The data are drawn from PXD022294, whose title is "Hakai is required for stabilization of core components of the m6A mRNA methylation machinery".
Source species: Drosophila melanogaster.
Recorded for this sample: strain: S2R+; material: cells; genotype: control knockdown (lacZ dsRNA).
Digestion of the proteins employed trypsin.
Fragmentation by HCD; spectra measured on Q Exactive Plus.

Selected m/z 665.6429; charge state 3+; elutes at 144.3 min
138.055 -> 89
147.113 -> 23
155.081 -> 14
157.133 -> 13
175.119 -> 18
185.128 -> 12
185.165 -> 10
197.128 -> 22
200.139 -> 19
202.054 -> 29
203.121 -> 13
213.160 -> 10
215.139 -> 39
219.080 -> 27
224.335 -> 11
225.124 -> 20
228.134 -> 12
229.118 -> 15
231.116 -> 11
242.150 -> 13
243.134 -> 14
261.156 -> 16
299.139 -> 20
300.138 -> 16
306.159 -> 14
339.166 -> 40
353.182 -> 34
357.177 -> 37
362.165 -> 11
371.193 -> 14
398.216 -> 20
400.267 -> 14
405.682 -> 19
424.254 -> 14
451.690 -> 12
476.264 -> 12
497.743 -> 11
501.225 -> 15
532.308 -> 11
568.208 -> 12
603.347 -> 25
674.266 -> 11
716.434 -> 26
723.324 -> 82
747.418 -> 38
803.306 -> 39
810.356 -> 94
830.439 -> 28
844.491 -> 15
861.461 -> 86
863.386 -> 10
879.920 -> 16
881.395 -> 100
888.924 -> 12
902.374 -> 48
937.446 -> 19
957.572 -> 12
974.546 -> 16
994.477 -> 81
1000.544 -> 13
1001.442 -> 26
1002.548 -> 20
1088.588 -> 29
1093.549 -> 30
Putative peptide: AM[Oxidation]QC[Nethylmaleimide]VEVVLASPC[Nethylmaleimide]HNK
Confidence: 99%
Modifications: oxidation on M2, N-ethylmaleimide on C4 and N-ethylmaleimide on C13
Elemental formula: C84H135N23O27S3
Calculated mass: 1993.9060 Da
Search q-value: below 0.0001
Neutral mass: 1993.907 Da
Order not fixed by the main ion series: A1-M2, Q3-V5, P12-C13
Explained peaks: y1 = 147.11, b2-CH4SO = 155.08, int. LA-CO = 157.13, int. LA = 185.13, int. VL-CO = 185.17, int. VL = 213.16, b2 = 219.08, int. VE = 229.12, y2 = 261.16, y5^2+ = 362.17, y3 = 398.22, y6^2+ = 405.68, y8^2+ = 497.74, b5 = 674.27, y5 = 723.32, b6 = 803.31, y6 = 810.36, y7-H2O = 863.39, y14-H2O^2+ = 879.92, y7 = 881.40, y14^2+ = 888.92, b7 = 902.37, b8-CH4SO = 937.45, y8 = 994.48, b8 = 1001.44, y9 = 1093.55